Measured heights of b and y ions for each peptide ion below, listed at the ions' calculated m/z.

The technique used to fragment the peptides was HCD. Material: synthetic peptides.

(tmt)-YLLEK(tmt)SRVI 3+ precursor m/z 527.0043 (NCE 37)
132.102,20 "y1+"
231.170,23 "y2+"
387.271,9 "y3+"
393.234,60 "b1+"
416.284,51 "y5++"
474.303,34 "y4+"
480.806,17 "y6++"
506.318,97 "b2+"
537.348,43 "y7++"
553.355,100 "b5++"
593.890,69 "y8++"
596.871,51 "b6++"
619.402,51 "b3+"
674.921,3 "b7++"
748.444,31 "b4+"
831.561,3 "y5+"
960.604,6 "y6+"
1073.688,6 "y7+"
1186.772,6 "y8+"

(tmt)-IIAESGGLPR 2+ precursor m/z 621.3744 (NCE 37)
175.119,25 "y1+"
272.172,34 "y2+"
343.254,90 "b1+"
385.256,4 "y3+"
442.277,4 "y4+"
456.338,43 "b2+"
499.299,12 "y5+"
527.375,29 "b3+"
586.331,59 "y6+"
656.418,37 "b4+"
715.373,17 "y7+"
743.450,11 "b5+"
786.410,53 "y8+"
800.472,16 "b6+"
857.493,100 "b7+"
899.495,100 "y9+"
970.577,34 "b8+"

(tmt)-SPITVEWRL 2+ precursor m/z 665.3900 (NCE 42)
132.102,2 "y1+"
288.203,14 "y2+"
317.202,100 "b1+"
414.255,2 "b2+"
474.282,78 "y3+"
527.339,36 "b3+"
599.843,8 "b8++"
603.325,7 "y4+"
628.387,70 "b4+"
702.393,7 "y5+"
727.455,29 "b5+"
803.441,13 "y6+"
856.498,44 "b6+"
916.525,6 "y7+"
1013.578,31 "y8+"
1042.577,4 "b7+"

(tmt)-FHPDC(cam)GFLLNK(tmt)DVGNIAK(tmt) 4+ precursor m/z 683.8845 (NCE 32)
257.652,4 "b2++"
363.692,46 "b4++"
376.276,35 "y1+"
377.239,15 "b1+"
443.708,22 "b5++"
447.313,89 "y2+"
472.218,65 "b6++"
514.298,87 "b2+"
545.753,100 "b7++"
560.397,17 "y3+"
596.660,13 "b11+++"
602.295,65 "b8++"
635.003,35 "b12+++"
651.911,24 "y8++"
658.837,15 "b9++"
668.026,11 "b13+++"
674.440,13 "y4+"
687.033,9 "b14+++"
708.932,89 "y9++"
715.858,7 "b10++"
725.047,13 "b15+++"
726.377,9 "b4+"
731.461,52 "y5+"
740.413,26 "y16+++"
762.742,7 "b16+++"
765.474,89 "y10++"
822.016,61 "y11++"
830.530,11 "y6+"
894.487,2 "b11++"
895.551,11 "y12++"
924.061,22 "y13++"
943.429,4 "b6+"
945.557,11 "y7+"
952.000,7 "b12++"
1001.535,4 "b13++"
1004.077,15 "y14++"
1030.045,2 "b14++"
1061.590,4 "y15++"
1087.067,7 "b15++"
1090.498,7 "b7+"
1203.582,2 "b8+"

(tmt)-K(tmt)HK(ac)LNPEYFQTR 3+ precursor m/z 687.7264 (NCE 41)
175.119,66 "y1+"
276.167,11 "y2+"
294.218,15 "b1++"
362.747,44 "b2++"
404.225,11 "y3+"
447.800,100 "b3++"
504.342,30 "b4++"
551.294,17 "y4+"
561.363,88 "b5++"
587.428,43 "b1+"
609.890,8 "b6++"
674.411,29 "b7++"
714.357,44 "y5+"
724.487,15 "b2+"
755.943,7 "b8++"
843.400,9 "y6+"
894.593,5 "b3+"
940.452,56 "y7+"
1054.495,23 "y8+"
1121.719,9 "b5+"
1167.579,17 "y9+"
1337.685,8 "y10+"
1474.744,6 "y11+"